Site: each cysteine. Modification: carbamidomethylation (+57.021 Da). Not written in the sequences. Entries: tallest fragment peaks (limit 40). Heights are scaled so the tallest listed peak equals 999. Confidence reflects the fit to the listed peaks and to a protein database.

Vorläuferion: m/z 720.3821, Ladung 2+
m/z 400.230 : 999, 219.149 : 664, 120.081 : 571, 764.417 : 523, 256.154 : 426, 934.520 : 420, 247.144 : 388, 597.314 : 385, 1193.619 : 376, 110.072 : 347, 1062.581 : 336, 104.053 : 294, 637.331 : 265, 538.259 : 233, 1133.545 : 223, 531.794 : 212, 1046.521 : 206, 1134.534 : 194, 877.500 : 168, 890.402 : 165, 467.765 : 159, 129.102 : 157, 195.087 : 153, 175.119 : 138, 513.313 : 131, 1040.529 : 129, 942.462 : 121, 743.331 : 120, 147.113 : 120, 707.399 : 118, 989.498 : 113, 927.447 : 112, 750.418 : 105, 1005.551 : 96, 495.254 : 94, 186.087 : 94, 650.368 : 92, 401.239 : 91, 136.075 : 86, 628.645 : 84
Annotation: 175.12 is y1+ +R; 400.23 is y4+ +PAG; 513.31 is y5+ +I; 650.37 is y6+ +H; 707.40 is y7+ +G; 764.42 is y8+ +G; 877.50 is y9+ +L; 934.52 is y10+ +G; 467.77 is y10++; 1005.55 is y11+ +A; 1062.58 is y12+ +G; 531.79 is y12++; 1193.62 is y13+ +M; 597.31 is y13++; 247.14 is b2+ +FV; 927.45 is b10+; 1040.53 is b11+ +I; 219.15 is a2+; 186.09 is internal GAG; 195.09 is internal GH; 104.05 is immonium M; 110.07 is immonium H; 120.08 is immonium F
Peptide call: FVMGAGLGGHIPAGR
Conf.: very strong
Modified residues: none; Elemental formula: C64H102N20O16S; Calculated monoisotopic mass: 1438.7503 Da; Error: -0.5 ppm; Backbone bonds with an ion: 11 of 14; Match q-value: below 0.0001; Precursor neutral mass: 1438.750 Da; Stretches of unproven order: F1-V2, P12-G14

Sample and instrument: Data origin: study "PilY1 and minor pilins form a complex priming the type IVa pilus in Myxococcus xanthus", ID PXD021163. The biological source of the sample is Myxococcus xanthus DK 1622. Recorded for this sample: strain: DK1622 derivative. Digestion enzyme: trypsin. Acquisition was done on Q Exactive.